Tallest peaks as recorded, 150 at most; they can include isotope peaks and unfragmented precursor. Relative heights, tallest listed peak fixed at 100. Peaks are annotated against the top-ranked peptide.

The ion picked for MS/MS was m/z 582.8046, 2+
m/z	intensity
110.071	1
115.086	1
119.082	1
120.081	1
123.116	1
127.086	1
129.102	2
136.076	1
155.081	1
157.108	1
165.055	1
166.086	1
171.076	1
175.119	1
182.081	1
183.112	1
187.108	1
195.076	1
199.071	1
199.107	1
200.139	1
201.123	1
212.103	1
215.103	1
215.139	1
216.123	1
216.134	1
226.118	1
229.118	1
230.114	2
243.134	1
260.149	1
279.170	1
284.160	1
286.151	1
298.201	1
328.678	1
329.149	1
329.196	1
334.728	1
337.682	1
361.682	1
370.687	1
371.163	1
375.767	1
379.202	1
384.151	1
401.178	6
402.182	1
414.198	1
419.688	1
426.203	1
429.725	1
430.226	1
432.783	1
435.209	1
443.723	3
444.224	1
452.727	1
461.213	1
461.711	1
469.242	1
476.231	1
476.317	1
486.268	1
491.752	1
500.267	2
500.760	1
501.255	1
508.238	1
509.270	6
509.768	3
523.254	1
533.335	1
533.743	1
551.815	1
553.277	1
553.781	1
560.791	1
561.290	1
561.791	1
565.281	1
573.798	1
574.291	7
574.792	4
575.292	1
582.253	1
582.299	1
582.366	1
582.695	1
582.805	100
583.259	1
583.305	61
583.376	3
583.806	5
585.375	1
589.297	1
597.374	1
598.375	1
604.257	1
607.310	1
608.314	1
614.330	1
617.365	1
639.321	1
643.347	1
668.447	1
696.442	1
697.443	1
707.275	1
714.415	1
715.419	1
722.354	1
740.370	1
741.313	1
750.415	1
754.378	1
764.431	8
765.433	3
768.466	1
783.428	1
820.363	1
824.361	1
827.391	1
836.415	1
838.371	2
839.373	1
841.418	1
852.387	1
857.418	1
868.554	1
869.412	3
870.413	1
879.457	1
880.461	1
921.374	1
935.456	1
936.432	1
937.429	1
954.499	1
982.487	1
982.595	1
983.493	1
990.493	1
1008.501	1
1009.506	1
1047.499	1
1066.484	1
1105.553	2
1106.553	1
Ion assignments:
precursor++ 582.805
precursor++ 13C 583.305
y6 764.431
precursor-NH3++ 574.291
b3 401.178
precursor++ 13C2 583.806
precursor-NH3++ 13C 574.792
b7++ 443.723
b7-NH3 869.412
y6 13C 765.433
b8++ 500.267
immonium F 120.081
b7++ 13C 444.224
y1 166.086
precursor-H2O++ 573.798
b7-NH3 13C 870.413
y8 1008.501
y7 879.457
b3 13C 402.182
int. VRTE 486.268
b5++ 328.678
b7-NH3++ 435.209
b6-NH3 740.370
y2 279.170
int. DV 215.103
b5-NH3 639.321
y7 13C 880.461
y8 13C 1009.506
precursor-NH3++ 13C2 575.292
b2 286.151
b6-NH3++ 370.687
int. DV-CO 187.108
b3-NH3 384.151
b6++ 379.202
b8-NH3++ 491.752
y8-H2O 990.493
int. EL 243.134
int. EL-CO 215.139
Candidates:
- REDVRTELF: 99%
Monoisotopic mass: 1163.5935 Da; Backbone bonds with an ion: 7 of 8; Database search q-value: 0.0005; Organism: Homo sapiens

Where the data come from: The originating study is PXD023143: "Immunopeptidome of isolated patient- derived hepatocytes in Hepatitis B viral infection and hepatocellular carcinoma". Species sampled: Homo sapiens. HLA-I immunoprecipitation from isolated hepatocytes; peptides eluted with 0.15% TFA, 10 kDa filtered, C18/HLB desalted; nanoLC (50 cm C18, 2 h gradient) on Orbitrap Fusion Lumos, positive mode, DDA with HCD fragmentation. The peptides under study were measured in the absence of a protease digestion step. Spectra were acquired by HCD fragmentation; the instrument was Orbitrap Fusion Lumos.